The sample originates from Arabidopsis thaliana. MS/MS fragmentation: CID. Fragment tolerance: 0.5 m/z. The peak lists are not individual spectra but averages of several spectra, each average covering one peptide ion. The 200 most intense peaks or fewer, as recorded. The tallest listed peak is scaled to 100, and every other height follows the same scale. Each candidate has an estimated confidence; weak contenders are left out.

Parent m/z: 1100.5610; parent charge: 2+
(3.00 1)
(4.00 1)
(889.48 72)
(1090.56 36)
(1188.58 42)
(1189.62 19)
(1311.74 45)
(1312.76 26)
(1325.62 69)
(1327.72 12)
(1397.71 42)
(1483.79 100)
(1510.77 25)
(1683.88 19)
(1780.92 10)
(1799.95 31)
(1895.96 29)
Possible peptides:
  [+304.2054]-TGEVIAHVAEGDAEDINR (prob. 0.90)
Chemical formula: C85[13C]7H150N27[15N]O34
Intensity explained: 70%
Source protein: Aldehyde dehydrogenase family 2 member B4, mitochondrial (ALDH2B4, Q9SU63)
Position in protein: 82-99
Organism: Arabidopsis thaliana
Order taken from the database: T1-A6, V8-E10, G11-D12, A13-E14, D15-R18
Peak assignments:
* 889.48 = y8
* 1188.58 = y11
* 1189.62 = y11 13C
* 1311.74 = b10
* 1312.76 = b10 13C
* 1325.62 = y12
* 1483.79 = b12
* 1683.88 = b14
* 1780.92 = b15-H2O